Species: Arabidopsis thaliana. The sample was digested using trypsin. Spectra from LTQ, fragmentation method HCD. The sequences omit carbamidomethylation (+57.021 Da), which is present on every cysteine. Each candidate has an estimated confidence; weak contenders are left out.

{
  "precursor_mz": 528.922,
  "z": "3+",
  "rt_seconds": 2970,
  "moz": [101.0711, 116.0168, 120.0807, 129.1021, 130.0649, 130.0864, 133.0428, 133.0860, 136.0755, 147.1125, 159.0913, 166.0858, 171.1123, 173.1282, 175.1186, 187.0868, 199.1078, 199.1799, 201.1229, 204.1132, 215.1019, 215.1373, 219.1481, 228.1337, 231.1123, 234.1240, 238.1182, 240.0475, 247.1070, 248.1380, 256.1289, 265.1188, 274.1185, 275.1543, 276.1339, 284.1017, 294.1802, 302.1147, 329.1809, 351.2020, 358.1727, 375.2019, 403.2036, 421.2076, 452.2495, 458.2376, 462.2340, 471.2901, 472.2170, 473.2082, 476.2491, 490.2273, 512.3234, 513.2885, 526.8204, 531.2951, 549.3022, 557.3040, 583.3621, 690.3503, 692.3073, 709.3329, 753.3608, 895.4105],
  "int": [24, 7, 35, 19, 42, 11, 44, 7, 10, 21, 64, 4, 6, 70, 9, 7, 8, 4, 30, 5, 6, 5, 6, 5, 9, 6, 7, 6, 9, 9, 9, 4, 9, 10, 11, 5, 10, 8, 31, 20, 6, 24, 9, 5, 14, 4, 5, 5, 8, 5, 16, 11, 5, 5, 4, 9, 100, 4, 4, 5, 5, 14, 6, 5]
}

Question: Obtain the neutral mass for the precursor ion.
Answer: 1583.744 Da, the result of (m/z minus 1.00728) times 3.

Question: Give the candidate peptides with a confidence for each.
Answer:
1) TVQFVDWCPTGFK: 0.99

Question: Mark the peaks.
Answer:
Imm-Q	101.07
Imm-F	120.08
y1-H2O+	129.10
y1-NH3+	130.09
Imm-C(cam)	133.04
y1+	147.11
Imm-W	159.09
internal PT-CO	171.11
a2+	173.13
internal PT	199.11
b2+	201.12
internal VD	215.10
internal VQ	228.13
internal PTG-H2O	238.12
internal QF-CO	248.14
internal PTG	256.13
internal DW-CO	274.12
y5++	275.15
internal QF	276.13
y2+	294.18
internal DW	302.11
b3+	329.18
y3+	351.20
internal VQF	375.20
y4+	452.25
b4-H2O+	458.24
b4+	476.25
internal QFVD	490.23
y5-H2O+	531.30
y5+	549.30
b5-H2O+	557.30
b6+	690.35
y6-NH3+	692.31
y6+	709.33
y7+	895.41

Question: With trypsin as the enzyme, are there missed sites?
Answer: No, none.

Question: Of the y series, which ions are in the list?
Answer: y1, y2, y3, y4, y5, y6 and y7.